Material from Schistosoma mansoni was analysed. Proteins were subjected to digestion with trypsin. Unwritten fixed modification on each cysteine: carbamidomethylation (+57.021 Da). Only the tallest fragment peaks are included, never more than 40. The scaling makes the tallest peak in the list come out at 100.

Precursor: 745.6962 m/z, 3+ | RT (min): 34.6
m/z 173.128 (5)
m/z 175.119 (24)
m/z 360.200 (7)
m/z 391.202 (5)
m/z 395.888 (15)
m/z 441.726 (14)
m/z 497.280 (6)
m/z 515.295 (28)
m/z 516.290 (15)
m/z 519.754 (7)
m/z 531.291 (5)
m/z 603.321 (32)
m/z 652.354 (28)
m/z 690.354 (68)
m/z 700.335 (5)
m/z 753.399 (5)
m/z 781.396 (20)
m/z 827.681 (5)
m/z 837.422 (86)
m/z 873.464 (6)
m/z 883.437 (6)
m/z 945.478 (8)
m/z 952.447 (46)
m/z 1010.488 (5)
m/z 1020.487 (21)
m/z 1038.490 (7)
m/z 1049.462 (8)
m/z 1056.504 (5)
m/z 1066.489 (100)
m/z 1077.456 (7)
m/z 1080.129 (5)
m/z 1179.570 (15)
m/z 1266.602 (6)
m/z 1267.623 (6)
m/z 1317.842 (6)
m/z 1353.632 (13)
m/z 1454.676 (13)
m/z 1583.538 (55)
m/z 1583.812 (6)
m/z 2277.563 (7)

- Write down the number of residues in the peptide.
  Residues: 21.

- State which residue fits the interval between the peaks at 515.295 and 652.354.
  Gap 137.059: histidine (H), residue mass 137.059.

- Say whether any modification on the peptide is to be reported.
  No reportable modification.

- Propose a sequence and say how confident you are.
  * RLTGSHETSSINDFSSGVANR 99%

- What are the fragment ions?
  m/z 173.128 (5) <unassigned>
m/z 175.119 (24) <y1>
m/z 360.200 (7) <y3>
m/z 391.202 (5) <b7^2+>
m/z 395.888 (15) <unassigned>
m/z 441.726 (14) <b8^2+>
m/z 497.280 (6) <b5-18>
m/z 515.295 (28) <b5>
m/z 516.290 (15) <y5>
m/z 519.754 (7) <b10-18^2+>
m/z 531.291 (5) <unassigned>
m/z 603.321 (32) <y6>
m/z 652.354 (28) <b6>
m/z 690.354 (68) <y7>
m/z 700.335 (5) <unassigned>
m/z 753.399 (5) <a7>
m/z 781.396 (20) <b7>
m/z 827.681 (5) <unassigned>
m/z 837.422 (86) <y8>
m/z 873.464 (6) <unassigned>
m/z 883.437 (6) <unassigned>
m/z 945.478 (8) <unassigned>
m/z 952.447 (46) <y9>
m/z 1010.488 (5) <unassigned>
m/z 1020.487 (21) <unassigned>
m/z 1038.490 (7) <b10-18>
m/z 1049.462 (8) <y10-17>
m/z 1056.504 (5) <b10>
m/z 1066.489 (100) <y10>
m/z 1077.456 (7) <unassigned>
m/z 1080.129 (5) <unassigned>
m/z 1179.570 (15) <y11>
m/z 1266.602 (6) <y12>
m/z 1267.623 (6) <unassigned>
m/z 1317.842 (6) <unassigned>
m/z 1353.632 (13) <y13>
m/z 1454.676 (13) <y14>
m/z 1583.538 (55) <unassigned>
m/z 1583.812 (6) <unassigned>
m/z 2277.563 (7) <unassigned>

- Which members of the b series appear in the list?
  b5, b6, b7, b8 and b10.

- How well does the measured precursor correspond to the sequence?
  Taking 745.6965 as the calculated m/z, the error equals -0.4 ppm.

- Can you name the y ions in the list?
  y1, y3, y5, y6, y7, y8, y9, y10, y11, y12, y13 and y14.